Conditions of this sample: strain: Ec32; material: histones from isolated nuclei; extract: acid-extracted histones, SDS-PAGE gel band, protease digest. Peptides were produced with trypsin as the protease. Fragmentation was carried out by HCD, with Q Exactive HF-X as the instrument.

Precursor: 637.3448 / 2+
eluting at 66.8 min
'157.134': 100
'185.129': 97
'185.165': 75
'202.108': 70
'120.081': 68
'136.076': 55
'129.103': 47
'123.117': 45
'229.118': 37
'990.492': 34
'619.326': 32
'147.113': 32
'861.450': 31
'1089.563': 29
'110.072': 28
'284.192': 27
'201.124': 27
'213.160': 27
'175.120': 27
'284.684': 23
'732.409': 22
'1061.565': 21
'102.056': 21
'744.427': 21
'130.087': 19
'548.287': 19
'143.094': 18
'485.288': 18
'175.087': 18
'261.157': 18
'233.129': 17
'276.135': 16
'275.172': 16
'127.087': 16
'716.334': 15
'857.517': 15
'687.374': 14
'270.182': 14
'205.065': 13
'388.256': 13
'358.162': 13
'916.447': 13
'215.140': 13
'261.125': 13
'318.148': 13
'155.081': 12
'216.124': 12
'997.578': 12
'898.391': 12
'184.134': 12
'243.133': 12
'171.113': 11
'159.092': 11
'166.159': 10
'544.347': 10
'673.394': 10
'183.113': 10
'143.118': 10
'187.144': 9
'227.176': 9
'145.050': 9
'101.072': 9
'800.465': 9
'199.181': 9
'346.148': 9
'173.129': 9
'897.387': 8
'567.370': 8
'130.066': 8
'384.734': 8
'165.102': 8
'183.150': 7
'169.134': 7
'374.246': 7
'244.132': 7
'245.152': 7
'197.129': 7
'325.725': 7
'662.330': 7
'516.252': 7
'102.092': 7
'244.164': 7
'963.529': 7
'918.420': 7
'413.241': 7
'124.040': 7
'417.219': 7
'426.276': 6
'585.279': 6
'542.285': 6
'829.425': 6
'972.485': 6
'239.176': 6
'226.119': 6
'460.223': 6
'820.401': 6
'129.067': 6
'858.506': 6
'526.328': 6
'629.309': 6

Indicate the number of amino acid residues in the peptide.
12 residues long.

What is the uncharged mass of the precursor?
1272.675 Da, found by subtracting 1.00728 from the m/z and multiplying the difference by 2.

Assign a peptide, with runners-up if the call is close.
- AIVEELAC[+57.0215]LGAK	99%

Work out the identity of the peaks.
{"imm. E": 102.056, "y1-H2O+": 129.103, "y1-NH3+": 130.087, "y1+": 147.113, "a2+": 157.134, "b2+": 185.129, "y2-NH3+": 201.124, "y3+": 275.172, "int. VEE": 358.162, "y4+": 388.256, "b4+": 413.241, "b5+": 542.285, "y5+": 548.287, "y6+": 619.326, "y7+": 732.409, "y8+": 861.450, "y9-H2O+": 972.485, "y9+": 990.492, "y10+": 1089.563}
Further peaks fit a co-eluting peptide: VLGM[+15.9949]LAEGLLNK, charge 2, m/z 637.36; its peaks: b2+ 213.160, y2+ 261.157, b3+ 270.182, b4+ 417.219, y5+ 544.347, y6+ 673.394, y7+ 744.427, y8+ 857.517, y10+ 1061.565